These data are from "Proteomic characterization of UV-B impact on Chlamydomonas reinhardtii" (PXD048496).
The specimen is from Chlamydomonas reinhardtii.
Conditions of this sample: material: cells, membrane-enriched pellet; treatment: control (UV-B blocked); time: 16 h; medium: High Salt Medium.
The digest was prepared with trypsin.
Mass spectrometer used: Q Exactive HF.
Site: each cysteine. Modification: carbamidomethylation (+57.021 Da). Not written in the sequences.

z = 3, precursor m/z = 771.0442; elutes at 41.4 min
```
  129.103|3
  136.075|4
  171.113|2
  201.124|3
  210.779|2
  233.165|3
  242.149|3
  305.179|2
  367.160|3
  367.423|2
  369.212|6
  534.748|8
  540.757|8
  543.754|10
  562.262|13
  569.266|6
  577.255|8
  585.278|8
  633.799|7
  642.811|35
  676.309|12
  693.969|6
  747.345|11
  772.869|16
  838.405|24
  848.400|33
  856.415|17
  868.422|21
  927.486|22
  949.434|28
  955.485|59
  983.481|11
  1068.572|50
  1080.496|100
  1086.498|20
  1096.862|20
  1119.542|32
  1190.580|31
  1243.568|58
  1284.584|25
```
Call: [-17.0265]-QRAETLSSVLYPDDRTYEGK
Confidence in the match: fairly confident, 90%
Formula: C100H155N27O36
Precursor mass error: -0.9 ppm
Matched intensity: 51%
Bonds covered: 6 of 19
Measured neutral mass: 2310.111 Da
Ion assignments:
```
  129.103|3 (y1-H2O)
  136.075|4 (immonium Y)
  171.113|2 (?)
  201.124|3 (int LS)
  210.779|2 (?)
  233.165|3 (?)
  242.149|3 (?)
  305.179|2 (?)
  367.160|3 (?)
  367.423|2 (?)
  369.212|6 (?)
  534.748|8 (?)
  540.757|8 (y9++)
  543.754|10 (?)
  562.262|13 (?)
  569.266|6 (b5)
  577.255|8 (?)
  585.278|8 (?)
  633.799|7 (?)
  642.811|35 (?)
  676.309|12 (?)
  693.969|6 (?)
  747.345|11 (?)
  772.869|16 (?)
  838.405|24 (b8-H2O)
  848.400|33 (?)
  856.415|17 (b8)
  868.422|21 (y7)
  927.486|22 (a9)
  949.434|28 (?)
  955.485|59 (b9)
  983.481|11 (?)
  1068.572|50 (b10)
  1080.496|100 (y9)
  1086.498|20 (?)
  1096.862|20 (?)
  1119.542|32 (?)
  1190.580|31 (?)
  1243.568|58 (y10)
  1284.584|25 (?)
```